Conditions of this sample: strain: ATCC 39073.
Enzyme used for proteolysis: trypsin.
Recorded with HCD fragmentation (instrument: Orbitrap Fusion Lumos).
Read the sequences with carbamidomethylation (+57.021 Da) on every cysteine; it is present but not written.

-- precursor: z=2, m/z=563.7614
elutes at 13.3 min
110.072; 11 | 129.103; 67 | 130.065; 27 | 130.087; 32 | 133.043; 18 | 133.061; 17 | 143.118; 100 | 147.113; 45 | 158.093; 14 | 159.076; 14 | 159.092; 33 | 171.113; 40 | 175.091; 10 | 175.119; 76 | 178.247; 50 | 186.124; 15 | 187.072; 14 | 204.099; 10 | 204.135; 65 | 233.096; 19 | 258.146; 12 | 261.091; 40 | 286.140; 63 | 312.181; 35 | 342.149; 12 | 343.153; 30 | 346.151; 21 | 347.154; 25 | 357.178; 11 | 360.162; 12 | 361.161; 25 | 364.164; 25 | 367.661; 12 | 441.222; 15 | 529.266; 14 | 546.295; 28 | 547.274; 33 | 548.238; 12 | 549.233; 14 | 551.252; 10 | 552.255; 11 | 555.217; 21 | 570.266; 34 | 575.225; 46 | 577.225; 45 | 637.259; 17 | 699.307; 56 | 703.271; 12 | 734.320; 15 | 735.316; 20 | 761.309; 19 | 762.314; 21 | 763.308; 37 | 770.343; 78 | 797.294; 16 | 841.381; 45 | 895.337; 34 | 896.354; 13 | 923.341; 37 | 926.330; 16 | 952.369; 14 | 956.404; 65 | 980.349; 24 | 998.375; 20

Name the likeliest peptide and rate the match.
GLDAAEEEHR (near certain)

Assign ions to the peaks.
143.12 [a_2], 770.34 [y_6], 175.12 [y_1], 956.40 [y_8], 286.14 [b_3], 699.31 [y_5], 841.38 [y_7], 171.11 [b_2], 312.18 [y_2], 570.27 [y_4], 441.22 [y_3], 158.09 [y_1-NH3], 258.15 [a_3], 357.18 [b_4], 552.26 [y_4-H2O], 110.07 [H immonium]

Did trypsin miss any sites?
The peptide contains none.